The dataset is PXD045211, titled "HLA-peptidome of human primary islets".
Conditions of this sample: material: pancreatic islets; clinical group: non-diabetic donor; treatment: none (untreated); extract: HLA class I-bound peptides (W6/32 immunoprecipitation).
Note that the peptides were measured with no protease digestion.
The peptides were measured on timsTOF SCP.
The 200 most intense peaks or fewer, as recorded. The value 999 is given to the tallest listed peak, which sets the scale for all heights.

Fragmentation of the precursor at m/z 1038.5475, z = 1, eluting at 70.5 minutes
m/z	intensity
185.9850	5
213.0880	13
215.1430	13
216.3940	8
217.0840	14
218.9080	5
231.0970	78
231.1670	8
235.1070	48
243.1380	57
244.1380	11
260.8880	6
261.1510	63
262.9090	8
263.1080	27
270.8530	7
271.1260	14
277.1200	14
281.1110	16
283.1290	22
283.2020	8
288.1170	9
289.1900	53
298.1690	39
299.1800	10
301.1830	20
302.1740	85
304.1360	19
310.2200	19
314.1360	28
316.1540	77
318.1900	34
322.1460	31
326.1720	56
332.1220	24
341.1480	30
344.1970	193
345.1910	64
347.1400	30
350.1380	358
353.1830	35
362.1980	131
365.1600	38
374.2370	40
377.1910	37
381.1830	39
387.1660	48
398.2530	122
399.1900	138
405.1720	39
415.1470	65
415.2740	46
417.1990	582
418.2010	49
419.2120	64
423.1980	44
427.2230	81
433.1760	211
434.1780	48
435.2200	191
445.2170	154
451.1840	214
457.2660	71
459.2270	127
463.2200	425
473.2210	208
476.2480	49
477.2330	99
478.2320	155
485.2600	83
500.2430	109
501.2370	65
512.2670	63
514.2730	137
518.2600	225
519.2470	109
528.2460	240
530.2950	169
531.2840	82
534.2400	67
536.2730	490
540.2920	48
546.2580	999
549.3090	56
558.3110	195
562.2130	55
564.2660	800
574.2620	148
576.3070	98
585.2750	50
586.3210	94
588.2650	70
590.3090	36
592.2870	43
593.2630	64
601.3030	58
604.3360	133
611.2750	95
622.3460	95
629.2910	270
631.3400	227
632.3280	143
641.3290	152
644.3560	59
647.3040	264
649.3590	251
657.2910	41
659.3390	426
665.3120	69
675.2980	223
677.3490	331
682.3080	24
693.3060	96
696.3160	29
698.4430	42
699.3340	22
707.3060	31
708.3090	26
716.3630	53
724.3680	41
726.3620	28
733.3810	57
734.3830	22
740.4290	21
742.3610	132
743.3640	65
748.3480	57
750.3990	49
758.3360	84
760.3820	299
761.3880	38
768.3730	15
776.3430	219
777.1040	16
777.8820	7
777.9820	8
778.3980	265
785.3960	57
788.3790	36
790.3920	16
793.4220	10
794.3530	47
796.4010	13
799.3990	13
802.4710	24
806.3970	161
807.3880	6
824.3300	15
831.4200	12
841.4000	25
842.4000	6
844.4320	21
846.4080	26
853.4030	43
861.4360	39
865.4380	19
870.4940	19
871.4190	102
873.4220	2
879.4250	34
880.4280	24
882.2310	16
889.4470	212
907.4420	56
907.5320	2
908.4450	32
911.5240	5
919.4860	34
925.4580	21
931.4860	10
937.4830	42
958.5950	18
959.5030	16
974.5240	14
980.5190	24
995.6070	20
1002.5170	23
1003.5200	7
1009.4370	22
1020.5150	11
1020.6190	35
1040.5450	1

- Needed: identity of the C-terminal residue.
  L/I, leucine or isoleucine.

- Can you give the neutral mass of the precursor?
  Mass (neutral) 1037.540 Da, computed as (m/z − 1.00728) × 1.

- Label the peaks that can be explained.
  215.1430 -> b2; 243.1380 -> y2-H2O; 244.1380 -> y2-H2O isotope; 261.1510 -> y2; 302.1740 -> b3; 316.1540 -> internal LSD; 332.1220 -> internal SDF-H2O; 350.1380 -> internal SDF; 362.1980 -> y3; 399.1900 -> b4-H2O; 417.1990 -> b4; 418.2010 -> b4 isotope; 457.2660 -> y4-H2O; 463.2200 -> internal LSDF; 477.2330 -> internal DFLT; 536.2730 -> a5; 546.2580 -> b5-H2O; 564.2660 -> b5; 604.3360 -> y5-H2O; 622.3460 -> y5; 649.3590 -> a6; 659.3390 -> b6-H2O; 677.3490 -> b6; 750.3990 -> a7; 760.3820 -> b7-H2O; 761.3880 -> b7-H2O isotope; 778.3980 -> b7; 806.3970 -> y7-H2O; 807.3880 -> y7-H2O isotope; 889.4470 -> b8-H2O; 907.4420 -> b8; 908.4450 -> b8 isotope; 919.4860 -> y8-H2O; 937.4830 -> y8; 1020.5150 -> precursor-H2O

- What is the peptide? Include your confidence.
  1. TLSDFLTEI (99%)

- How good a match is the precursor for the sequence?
  From the calculated m/z, 1038.5354, an error of +11.7 ppm follows.

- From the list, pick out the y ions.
  y2, y3, y5 and y8.